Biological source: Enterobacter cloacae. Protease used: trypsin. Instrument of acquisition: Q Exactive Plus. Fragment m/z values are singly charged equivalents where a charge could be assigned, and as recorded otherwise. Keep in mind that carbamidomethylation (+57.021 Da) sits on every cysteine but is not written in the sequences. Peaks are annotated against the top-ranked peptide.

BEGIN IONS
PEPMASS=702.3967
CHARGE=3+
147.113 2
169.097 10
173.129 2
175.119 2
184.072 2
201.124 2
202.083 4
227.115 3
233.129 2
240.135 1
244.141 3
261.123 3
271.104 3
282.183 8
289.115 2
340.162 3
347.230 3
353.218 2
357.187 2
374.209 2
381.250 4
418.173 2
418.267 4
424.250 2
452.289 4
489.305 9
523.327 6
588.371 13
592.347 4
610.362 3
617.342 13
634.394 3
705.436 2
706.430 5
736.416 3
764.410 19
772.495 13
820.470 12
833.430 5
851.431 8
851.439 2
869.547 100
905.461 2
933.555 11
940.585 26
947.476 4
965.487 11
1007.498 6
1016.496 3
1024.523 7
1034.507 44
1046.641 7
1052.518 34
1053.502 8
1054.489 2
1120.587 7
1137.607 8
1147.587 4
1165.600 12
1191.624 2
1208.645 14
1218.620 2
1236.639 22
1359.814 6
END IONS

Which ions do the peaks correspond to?
147.113: y1 +K, 347.230: y3 +SI, 418.267: y4 +A, 489.305: y5 +A, 588.371: y6 +V, 772.495: y8 +AI, 869.547: y9 +P, 940.585: y10 +A, 244.141: b2 +SR, 617.342: b5 +PYL, 764.410: b6 +F, 851.439: b7 +S, 965.487: b8 +N, 1052.518: b9 +S, 1165.600: b10 +L, 1236.639: b11 +A, 201.124: y4-17^2, 736.416: y15-17^2, 227.115: b2-17, 833.430: b7-18, 947.476: b8-18, 1034.507: b9-18, 1147.587: b10-18, 1218.620: b11-18, 1024.523: a9, 1137.607: a10, 1208.645: a11, 169.097: int(AP), 184.072: int(SN-18), 202.083: int(SN), 233.129: int(PY-28), 240.135: int(APA), 261.123: int(PY), 271.104: int(SNS-18), 282.183: int(LAP), 289.115: int(SNS), 353.218: int(LAPA), 374.209: int(PYL), 381.250: int(PAIV), 452.289: int(PAIVA), 523.327: int(PAIVAA)

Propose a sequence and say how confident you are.
SRPYLFSNSLAPAIVAASIK
Probability correct: 99%

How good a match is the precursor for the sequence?
A theoretical m/z of 702.3966 puts the error at +0.1 ppm.

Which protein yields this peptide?
8-amino-7-oxononanoate synthase (kbl_2, A0A377LRC1), residues 200 to 219 (shared; other genes: 1).